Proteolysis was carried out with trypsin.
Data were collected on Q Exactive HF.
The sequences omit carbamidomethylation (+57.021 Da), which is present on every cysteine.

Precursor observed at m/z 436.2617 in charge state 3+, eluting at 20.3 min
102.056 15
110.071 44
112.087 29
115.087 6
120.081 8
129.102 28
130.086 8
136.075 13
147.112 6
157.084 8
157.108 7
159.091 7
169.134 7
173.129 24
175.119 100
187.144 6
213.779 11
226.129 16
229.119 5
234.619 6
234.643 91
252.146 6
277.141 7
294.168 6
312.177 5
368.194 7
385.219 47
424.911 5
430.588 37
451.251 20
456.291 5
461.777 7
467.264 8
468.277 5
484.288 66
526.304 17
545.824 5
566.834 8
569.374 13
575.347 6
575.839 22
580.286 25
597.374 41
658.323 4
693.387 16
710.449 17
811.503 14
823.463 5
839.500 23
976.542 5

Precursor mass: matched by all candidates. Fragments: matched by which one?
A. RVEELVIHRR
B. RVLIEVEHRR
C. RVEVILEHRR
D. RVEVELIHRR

C fits best.

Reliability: secure, 99%
Fragment matches: imm. E at 102.056 | imm. H at 110.071 | imm. R-NH3 at 112.087 | y(1)-H2O+ at 157.108 | y(1)+ at 175.119 | y(3)-NH3++ at 226.129 | int VE at 229.119 | y(3)++ at 234.643 | int HR at 294.168 | b(3)-NH3+ at 368.194 | b(3)+ at 385.219 | precursor-NH3+++ at 430.588 | y(3)-NH3+ at 451.251 | a(4)+ at 456.291 | y(7)++ at 461.777 | b(4)-NH3+ at 467.264 | y(3)+ at 468.277 | b(4)+ at 484.288 | y(8)++ at 526.304 | b(9)++ at 566.834 | a(5)+ at 569.374 | y(9)++ at 575.839 | y(4)-NH3+ at 580.286 | b(5)+ at 597.374 | y(5)-NH3+ at 693.387 | b(6)+ at 710.449 | a(7)+ at 811.503 | b(7)+ at 839.500 | b(8)+ at 976.542